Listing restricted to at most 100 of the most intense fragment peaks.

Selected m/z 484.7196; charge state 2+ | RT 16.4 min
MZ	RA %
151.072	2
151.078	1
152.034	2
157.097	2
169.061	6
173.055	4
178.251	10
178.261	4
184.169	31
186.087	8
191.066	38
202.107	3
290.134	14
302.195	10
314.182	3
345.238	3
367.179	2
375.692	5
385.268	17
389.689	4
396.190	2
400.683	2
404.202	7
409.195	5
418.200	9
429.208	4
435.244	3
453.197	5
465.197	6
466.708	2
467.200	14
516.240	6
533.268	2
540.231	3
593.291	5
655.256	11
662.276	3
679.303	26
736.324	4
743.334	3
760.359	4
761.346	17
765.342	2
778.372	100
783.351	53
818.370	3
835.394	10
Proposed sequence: GQKDSYVGD, probability 99%
Mods: none
Chemical formula: C40H61N11O17
Monoisotopic mass: 967.4247 Da
Error: -0.0 ppm
Matched intensity: 72%
Bond coverage: 7 of 8
Residues whose order the peaks leave open: G1-Q2
Annotation: internal-VG = 157.097, b2-NH3 = 169.061, y2-H2O = 173.055, b2 = 186.087, y2 = 191.066, y3 = 290.134, b3 = 314.182, b7²⁺ = 389.689, b8-H2O²⁺ = 409.195, b8²⁺ = 418.200, b4 = 429.208, y4 = 453.197, internal-DSYV = 465.197, b5 = 516.240, y5 = 540.231, y6 = 655.256, b6-NH3 = 662.276, b6 = 679.303, b7-H2O = 760.359, b7-NH3 = 761.346, y7-H2O = 765.342, b7 = 778.372, y7 = 783.351, b8-NH3 = 818.370, b8 = 835.394

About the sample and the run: The sample was obtained from Homo sapiens. Sample conditions: material: brain tumor tissue; clinical group: medulloblastoma; extract: HLA class I immunoprecipitation (W6/32). No protease was added before measurement. Instrument: Orbitrap Fusion Lumos (fragmentation by CID).